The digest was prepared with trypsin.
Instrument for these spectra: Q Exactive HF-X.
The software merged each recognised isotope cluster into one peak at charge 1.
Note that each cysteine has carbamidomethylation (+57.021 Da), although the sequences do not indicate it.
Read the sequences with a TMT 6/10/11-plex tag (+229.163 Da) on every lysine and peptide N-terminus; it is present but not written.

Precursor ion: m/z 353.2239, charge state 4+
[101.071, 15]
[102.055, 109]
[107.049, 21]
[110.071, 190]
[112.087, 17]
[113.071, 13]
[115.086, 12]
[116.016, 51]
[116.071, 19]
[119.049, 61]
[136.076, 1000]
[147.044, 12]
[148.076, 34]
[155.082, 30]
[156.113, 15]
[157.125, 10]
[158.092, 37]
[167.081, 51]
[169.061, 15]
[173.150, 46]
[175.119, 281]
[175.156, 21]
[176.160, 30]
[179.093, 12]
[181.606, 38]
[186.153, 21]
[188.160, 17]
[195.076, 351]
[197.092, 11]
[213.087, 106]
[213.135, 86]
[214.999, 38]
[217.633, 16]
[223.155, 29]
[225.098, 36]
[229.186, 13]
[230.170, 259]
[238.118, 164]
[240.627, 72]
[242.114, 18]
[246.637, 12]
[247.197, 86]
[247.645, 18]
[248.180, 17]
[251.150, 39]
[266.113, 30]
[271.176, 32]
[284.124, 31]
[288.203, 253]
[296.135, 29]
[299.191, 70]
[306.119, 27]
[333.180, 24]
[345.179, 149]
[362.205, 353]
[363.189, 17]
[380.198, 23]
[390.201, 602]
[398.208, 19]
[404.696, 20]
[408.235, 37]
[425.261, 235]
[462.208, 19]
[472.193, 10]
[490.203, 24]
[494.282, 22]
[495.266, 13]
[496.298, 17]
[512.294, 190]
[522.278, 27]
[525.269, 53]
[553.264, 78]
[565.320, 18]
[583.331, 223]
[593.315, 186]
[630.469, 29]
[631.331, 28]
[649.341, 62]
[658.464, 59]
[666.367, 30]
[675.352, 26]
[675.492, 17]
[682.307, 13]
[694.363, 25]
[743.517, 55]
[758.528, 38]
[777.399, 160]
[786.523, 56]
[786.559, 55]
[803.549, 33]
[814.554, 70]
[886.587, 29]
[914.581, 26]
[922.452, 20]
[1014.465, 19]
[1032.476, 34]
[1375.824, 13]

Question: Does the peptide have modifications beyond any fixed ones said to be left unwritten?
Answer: No.

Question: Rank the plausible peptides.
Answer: AKQQAHLR
Conf.: very strong, 99%

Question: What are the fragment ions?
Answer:
175.119  y1
230.170  cleaved tag
288.203  y2
425.261  y3
110.071  H immonium
213.135  y3++
658.464  b2
786.523  b3
758.528  a3
158.092  y1-NH3
408.235  y3-NH3
271.176  y2-NH3
886.587  a4
630.469  a2
914.581  b4
496.298  y4
112.087  R-NH3 immonium
101.071  Q immonium

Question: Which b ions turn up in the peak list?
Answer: b2, b3 and b4.

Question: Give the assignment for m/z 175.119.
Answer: The signal at m/z 175.119 corresponds to y1, namely the last residue (R), charge 1+.

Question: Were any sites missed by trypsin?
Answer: 1: after K2.

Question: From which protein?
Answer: Cdc42-interacting protein 4 (TRIP10, Q15642), residues 172 to 179.